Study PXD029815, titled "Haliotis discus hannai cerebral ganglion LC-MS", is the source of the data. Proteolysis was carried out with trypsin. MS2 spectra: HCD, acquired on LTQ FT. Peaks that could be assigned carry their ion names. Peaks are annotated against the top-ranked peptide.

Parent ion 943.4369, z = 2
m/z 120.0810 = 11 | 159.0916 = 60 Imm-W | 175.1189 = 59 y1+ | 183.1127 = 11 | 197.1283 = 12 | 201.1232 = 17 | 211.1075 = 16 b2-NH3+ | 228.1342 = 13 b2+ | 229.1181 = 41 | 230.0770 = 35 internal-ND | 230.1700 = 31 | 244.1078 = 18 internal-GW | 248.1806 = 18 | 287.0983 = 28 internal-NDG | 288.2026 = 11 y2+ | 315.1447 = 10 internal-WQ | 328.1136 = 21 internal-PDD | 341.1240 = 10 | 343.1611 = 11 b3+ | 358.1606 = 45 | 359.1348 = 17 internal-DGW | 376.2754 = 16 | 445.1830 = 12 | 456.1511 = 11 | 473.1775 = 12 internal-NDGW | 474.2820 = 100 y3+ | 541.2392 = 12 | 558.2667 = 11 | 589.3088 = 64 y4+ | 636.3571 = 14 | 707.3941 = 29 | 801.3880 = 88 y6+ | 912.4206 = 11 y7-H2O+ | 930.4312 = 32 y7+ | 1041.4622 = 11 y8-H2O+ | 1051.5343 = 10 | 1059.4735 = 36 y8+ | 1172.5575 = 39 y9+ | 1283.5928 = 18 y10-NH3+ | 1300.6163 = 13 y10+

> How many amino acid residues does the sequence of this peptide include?
Residue count: 15.

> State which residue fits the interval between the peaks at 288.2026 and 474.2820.
Here the gap is 186.0794, a match for tryptophan (W) with its residue mass of 186.0793.

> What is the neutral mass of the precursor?
Result 1884.859 Da; calc: (m/z − 1.00728) × 2.

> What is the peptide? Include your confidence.
INDGWQLEEPDDWLR [99%]